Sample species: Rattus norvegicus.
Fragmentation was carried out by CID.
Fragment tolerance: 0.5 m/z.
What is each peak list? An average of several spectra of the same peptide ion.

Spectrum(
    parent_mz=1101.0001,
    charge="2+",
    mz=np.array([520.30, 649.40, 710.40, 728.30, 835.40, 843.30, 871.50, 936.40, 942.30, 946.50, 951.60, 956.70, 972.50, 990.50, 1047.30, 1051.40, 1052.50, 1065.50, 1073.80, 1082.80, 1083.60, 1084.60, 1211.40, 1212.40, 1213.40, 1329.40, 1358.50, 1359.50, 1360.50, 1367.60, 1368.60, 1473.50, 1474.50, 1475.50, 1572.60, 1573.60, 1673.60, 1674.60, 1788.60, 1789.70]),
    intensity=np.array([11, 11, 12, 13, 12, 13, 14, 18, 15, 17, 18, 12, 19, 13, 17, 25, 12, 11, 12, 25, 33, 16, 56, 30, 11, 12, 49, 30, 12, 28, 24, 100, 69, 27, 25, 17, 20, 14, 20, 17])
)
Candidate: WLLDTVDFC(cam)DTWEMLEK [0.99]
Mods: carbamidomethylation on C9; Molecular formula: C100H145N21O31S2; Calculated mass: 2199.9857 Da; Explained intensity: 70%; Order not fixed by the main ion series: W1-L2, M14-K17
Assignments:
520.30 → y4
649.40 → y5
835.40 → y6
936.40 → y7
1051.40 → y8
1211.40 → y9
1358.50 → y10
1473.50 → y11
1572.60 → y12
1673.60 → y13
1788.60 → y14
951.60 → y15 2+
728.30 → b6
843.30 → b7
990.50 → b8
942.30 → y15-H2O 2+
710.40 → b6-H2O
972.50 → b8-H2O
1052.50 → y8 13C
1212.40 → y9 13C
1359.50 → y10 13C
1474.50 → y11 13C
1573.60 → y12 13C
1674.60 → y13 13C
1789.70 → y14 13C